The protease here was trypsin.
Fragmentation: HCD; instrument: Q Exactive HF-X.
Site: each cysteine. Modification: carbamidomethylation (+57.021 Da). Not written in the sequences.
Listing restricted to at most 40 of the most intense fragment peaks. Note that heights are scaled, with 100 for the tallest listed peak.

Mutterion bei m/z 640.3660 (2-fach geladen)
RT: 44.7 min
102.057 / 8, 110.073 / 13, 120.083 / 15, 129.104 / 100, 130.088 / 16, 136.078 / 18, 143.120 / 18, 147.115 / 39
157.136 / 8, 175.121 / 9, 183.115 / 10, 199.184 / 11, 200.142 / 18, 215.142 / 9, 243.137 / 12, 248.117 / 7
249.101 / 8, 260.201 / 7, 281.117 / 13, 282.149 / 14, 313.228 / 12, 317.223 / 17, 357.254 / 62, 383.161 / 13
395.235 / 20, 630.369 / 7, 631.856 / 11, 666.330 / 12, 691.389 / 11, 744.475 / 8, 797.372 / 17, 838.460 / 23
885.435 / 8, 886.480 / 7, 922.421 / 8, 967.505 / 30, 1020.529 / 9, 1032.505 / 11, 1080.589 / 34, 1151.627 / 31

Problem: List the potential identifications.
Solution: KAIEFCTIGIK - almost certain

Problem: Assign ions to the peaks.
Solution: 102.057 = immonium E; 120.083 = immonium F; 129.104 = y1-H2O; 130.088 = y1-NH3; 147.115 = y1; 183.115 = b2-NH3; 200.142 = b2; 215.142 = int(TI); 243.137 = int(IE); 260.201 = y2; 313.228 = b3; 317.223 = y3; 631.856 = p-NH3 2+; 691.389 = y6; 838.460 = y7; 967.505 = y8; 1020.529 = b9; 1080.589 = y9; 1151.627 = y10